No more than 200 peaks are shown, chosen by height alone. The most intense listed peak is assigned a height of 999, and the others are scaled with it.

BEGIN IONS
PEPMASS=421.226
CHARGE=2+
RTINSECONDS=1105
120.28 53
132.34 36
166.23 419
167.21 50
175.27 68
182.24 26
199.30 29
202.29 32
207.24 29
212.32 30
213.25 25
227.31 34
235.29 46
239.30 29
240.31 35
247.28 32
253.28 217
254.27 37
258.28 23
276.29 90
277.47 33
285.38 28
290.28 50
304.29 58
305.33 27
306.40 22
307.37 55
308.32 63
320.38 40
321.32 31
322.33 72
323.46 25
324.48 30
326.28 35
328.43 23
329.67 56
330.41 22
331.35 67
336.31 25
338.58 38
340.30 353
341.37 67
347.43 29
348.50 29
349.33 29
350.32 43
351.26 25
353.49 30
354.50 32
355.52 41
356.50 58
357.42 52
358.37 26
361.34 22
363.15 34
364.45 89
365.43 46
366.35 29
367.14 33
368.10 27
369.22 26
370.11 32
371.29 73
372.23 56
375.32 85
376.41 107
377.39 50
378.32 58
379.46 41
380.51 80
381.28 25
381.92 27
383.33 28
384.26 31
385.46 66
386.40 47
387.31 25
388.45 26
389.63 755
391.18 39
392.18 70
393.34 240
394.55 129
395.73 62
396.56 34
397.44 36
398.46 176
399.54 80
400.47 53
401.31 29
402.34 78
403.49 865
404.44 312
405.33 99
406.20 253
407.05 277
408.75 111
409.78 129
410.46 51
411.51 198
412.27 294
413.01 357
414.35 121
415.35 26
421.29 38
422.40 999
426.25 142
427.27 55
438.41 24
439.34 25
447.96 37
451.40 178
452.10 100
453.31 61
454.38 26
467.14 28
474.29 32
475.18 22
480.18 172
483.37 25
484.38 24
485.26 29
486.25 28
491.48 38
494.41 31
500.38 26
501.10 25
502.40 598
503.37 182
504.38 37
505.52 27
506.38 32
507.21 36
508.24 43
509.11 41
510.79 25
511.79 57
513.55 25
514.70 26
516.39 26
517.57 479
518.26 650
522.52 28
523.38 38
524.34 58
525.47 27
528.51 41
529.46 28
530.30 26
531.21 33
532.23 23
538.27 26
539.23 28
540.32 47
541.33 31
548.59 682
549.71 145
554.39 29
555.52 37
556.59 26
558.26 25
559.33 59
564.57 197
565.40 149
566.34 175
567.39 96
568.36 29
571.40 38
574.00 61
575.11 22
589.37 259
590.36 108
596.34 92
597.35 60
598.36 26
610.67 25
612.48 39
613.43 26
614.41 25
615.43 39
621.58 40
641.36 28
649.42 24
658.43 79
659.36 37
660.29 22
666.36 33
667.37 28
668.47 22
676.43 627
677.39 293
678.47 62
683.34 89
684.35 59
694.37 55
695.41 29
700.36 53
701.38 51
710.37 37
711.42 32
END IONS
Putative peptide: M(ox)KIISSF (prob. 0.99)
Mods: oxidation on M1
Theoretical neutral mass: 840.4415 Da
Matched intensity: 21%
Backbone bonds with an ion: 4 of 6
Species: Homo sapiens
Neutral mass: 840.437 Da
Residues whose order the peaks leave open: M1-K2
Annotation: {"166.23": "y1+", "253.28": "y2+", "340.30": "y3+", "566.34": "y5+", "276.29": "b2+", "502.40": "b4+", "589.37": "b5+", "676.43": "b6+", "322.33": "y3-H2O+", "371.29": "b3-H2O+", "658.43": "b6-H2O+", "412.27": "prec-H2O++", "503.37": "b4+ iso1", "590.36": "b5+ iso1", "677.39": "b6+ iso1"}

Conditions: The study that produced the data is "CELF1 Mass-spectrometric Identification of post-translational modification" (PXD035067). The sample comes from Homo sapiens. Recorded for this sample: strain: MCF-10A; material: cells, GFP-CELF1 immunoprecipitate gel band; genotype: overexpression of GFP-tagged wild-type CELF1; extract: chymotrypsin digest. Digestion enzyme: chymotrypsin. Instrument: Orbitrap Fusion Lumos (fragmentation by CID). Fragment m/z values are accurate only to about 0.5.